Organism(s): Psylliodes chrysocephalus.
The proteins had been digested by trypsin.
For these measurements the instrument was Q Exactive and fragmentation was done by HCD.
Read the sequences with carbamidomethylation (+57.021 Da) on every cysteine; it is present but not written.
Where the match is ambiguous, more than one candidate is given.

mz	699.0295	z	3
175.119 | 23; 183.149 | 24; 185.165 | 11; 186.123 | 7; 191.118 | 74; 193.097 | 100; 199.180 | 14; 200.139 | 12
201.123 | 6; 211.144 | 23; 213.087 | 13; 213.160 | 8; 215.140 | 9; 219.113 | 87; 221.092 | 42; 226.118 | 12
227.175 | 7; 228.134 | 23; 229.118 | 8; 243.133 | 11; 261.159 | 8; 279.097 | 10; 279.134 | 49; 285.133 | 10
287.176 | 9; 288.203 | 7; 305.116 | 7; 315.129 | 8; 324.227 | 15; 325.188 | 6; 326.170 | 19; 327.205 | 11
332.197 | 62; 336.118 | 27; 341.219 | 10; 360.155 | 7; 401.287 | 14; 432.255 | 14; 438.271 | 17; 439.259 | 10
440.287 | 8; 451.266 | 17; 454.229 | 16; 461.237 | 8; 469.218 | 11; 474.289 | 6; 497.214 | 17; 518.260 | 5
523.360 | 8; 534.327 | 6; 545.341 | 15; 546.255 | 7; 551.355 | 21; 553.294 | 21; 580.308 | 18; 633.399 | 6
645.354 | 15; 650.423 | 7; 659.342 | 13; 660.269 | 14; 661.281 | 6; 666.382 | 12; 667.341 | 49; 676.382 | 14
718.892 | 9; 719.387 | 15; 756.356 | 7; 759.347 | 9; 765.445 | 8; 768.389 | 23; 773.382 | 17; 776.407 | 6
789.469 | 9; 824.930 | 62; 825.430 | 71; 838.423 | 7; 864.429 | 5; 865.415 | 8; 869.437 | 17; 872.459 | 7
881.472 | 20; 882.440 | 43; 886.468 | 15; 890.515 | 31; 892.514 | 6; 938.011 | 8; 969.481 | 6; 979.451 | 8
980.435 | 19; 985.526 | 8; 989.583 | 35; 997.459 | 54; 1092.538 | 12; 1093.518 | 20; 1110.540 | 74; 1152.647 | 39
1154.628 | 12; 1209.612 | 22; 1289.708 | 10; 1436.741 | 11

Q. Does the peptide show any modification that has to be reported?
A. No modifications to list.

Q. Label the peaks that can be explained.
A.
mz,ion
193.097,a2
1110.540,y9
997.459,y8
667.341,y5
882.440,y7
221.092,b2
336.118,b3
175.119,y1
768.389,y6
1209.612,y10
551.355,internal PLLNL
1093.518,y9-NH3
980.435,y8-NH3
326.170,internal DPL
580.308,y4
773.382,b7
451.266,y3
438.271,internal PLLN
869.437,b8-NH3
886.468,b8
324.227,internal PLL
659.342,b6
1092.538,y9-H2O
327.205,internal NLV
1436.741,y12
341.219,internal LLN
439.259,internal DPLL
440.287,internal LNLV
985.526,b9
979.451,y8-H2O
865.415,y7-NH3
546.255,b5
288.203,y2
650.423,internal PLLNLV
756.356,b7-NH3
864.429,y7-H2O
518.260,a5

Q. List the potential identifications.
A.
  GYDPLLNLVLDNTSEYLR | near certain, 99%